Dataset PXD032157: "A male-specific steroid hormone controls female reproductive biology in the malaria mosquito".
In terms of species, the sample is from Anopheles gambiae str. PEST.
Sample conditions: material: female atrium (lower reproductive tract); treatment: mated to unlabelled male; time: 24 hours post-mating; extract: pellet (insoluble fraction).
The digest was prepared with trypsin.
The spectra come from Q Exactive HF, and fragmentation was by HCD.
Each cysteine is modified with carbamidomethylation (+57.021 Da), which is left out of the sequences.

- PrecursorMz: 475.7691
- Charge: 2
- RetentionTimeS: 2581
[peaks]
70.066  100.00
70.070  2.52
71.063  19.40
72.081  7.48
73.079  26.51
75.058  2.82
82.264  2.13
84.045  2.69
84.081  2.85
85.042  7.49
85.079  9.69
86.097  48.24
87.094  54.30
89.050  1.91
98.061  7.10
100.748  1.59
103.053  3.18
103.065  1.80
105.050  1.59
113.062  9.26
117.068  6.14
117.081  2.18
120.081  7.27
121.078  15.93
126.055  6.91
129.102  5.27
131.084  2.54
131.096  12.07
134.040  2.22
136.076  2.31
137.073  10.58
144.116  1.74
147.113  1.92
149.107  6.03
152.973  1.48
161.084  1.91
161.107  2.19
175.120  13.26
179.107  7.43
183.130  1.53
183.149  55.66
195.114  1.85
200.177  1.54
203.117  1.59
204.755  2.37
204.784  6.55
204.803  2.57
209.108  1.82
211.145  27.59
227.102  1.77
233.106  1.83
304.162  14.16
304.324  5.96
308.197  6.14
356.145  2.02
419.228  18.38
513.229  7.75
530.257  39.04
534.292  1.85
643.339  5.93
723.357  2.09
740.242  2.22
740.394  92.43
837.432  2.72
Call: LPPIPEER
Confidence: secure
Other contenders: n/a
PTMs: none
Elemental formula: C43H71N11O13
Precursor error: +0.4 ppm
Explained intensity: 60%
Precursor neutral mass: 949.524 Da
Peak annotations: imm(P) at 70.066; imm(E-H2O) at 84.045; imm(L/I) at 86.097; y_1 at 175.120; a_2 at 183.149; PP internal at 195.114; b_2 at 211.145; PE internal at 227.102; y_2 at 304.162; b_3 at 308.197; PEE internal at 356.145; y_7^2 at 419.228; y_4-NH3 at 513.229; y_4 at 530.257; PPIPE internal at 534.292; y_5 at 643.339; y_6 at 740.394